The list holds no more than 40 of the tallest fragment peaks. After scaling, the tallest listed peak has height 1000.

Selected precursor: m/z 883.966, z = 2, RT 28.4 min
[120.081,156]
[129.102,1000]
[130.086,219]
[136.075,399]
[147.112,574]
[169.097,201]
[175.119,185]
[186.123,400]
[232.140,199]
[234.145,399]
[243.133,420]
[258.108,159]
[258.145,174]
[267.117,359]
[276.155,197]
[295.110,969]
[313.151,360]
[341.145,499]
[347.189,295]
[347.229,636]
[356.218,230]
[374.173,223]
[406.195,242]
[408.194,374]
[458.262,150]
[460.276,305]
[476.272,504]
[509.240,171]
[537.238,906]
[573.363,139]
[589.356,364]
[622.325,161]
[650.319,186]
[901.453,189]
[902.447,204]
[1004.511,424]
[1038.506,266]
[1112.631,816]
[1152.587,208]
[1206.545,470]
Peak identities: 147.112 y1+ +K; 276.155 y2+ +E; 347.189 y3+ +A; 460.276 y4+ +L; 573.363 y5+ +L; 1112.631 y10+; 341.145 b4+; 129.102 y1-H2O+; 130.086 y1-NH3+; 258.145 y2-H2O+; 313.151 a4+; 258.108 internal GAE
Call: (-17.03)-QTGAEGKPNNTLLLAEK
Confidence: 0.90
Modified residues: cyclisation to pyroglutamate on the N-terminus
Elemental formula: C76H127N21O27
Matched intensity: 33%
Bond coverage: 7 of 16
Source protein: Succinate--CoA ligase [ADP-forming] subunit beta, mitochondrial (PCOR1329_LOCUS61974, A0ABN9VWU7)
Location: 123-139
Observed mass: 1765.917 Da

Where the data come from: Organism of origin: Prorocentrum donghaiense. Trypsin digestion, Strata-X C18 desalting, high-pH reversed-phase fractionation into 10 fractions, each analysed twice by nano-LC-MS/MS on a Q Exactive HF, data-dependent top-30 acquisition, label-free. Sample details: material: cells (field phytoplankton); setting: coastal sea, dinoflagellate bloom area; extract: tryptic peptides, high-pH reversed-phase fraction. The protease used was trypsin. Measured on Q Exactive HF (HCD).